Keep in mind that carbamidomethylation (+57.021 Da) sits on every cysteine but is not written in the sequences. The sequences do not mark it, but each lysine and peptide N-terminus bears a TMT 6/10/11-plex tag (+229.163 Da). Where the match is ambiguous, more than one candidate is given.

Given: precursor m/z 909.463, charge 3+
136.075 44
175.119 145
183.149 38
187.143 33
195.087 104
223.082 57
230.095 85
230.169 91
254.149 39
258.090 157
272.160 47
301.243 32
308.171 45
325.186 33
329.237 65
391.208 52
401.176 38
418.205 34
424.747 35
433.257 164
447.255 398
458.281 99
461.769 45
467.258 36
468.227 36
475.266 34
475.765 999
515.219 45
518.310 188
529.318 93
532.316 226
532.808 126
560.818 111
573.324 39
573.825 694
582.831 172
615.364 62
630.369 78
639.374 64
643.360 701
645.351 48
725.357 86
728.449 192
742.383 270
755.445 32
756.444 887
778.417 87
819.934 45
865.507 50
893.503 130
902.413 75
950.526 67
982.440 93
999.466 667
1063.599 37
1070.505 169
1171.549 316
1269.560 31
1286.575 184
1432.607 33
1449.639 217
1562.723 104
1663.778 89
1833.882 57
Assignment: VEANLHGLTLYDTAPCPINNER [very strong]
Molecular formula: C115[13C]4H189N32[15N]O38S; Monoisotopic mass: 2725.3697 Da; Matched intensity: 87%; Bond coverage: 18 of 21; Protein match: DNA damage-regulated autophagy modulator protein 2 (DRAM2, Q6UX65); Protein positions: 237-258; Neutral mass: 2725.367 Da
Matched peaks: 136.075 = imm Y | 175.119 = y1 | 195.087 = internal HG | 230.095 = internal PC-CO | 230.169 = cleaved tag | 254.149 = internal GLT-H2O | 258.090 = internal PC | 272.160 = internal GLT | 301.243 = a1 | 308.171 = internal LHG | 325.186 = internal PIN | 329.237 = b1 | 401.176 = y3-NH3 | 418.205 = y3 | 447.255 = b6++ | 458.281 = b2 | 468.227 = internal PCPI | 475.765 = b7++ | 515.219 = y4-NH3 | 529.318 = b3 | 573.825 = b9-H2O++ | 582.831 = b9++ | 615.364 = a4 | 630.369 = b10-H2O++ | 639.374 = b10++ | 643.360 = b4 | 725.357 = y6-NH3 | 728.449 = a5 | 742.383 = y6 | 756.444 = b5 | 778.417 = b12++ | 819.934 = b13-H2O++ | 865.507 = a6 | 893.503 = b6 | 902.413 = y7 | 950.526 = b7 | 982.440 = y8-NH3 | 999.466 = y8 | 1063.599 = b8 | 1070.505 = y9 | 1171.549 = y10 | 1269.560 = y11-NH3 | 1286.575 = y11 | 1432.607 = y12-NH3 | 1449.639 = y12 | 1562.723 = y13 | 1663.778 = y14 | 1833.882 = y16

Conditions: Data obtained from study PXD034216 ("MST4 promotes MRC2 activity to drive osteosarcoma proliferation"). The sample was sourced from Homo sapiens. Digestion: trypsin. These are HCD spectra acquired on Orbitrap Fusion.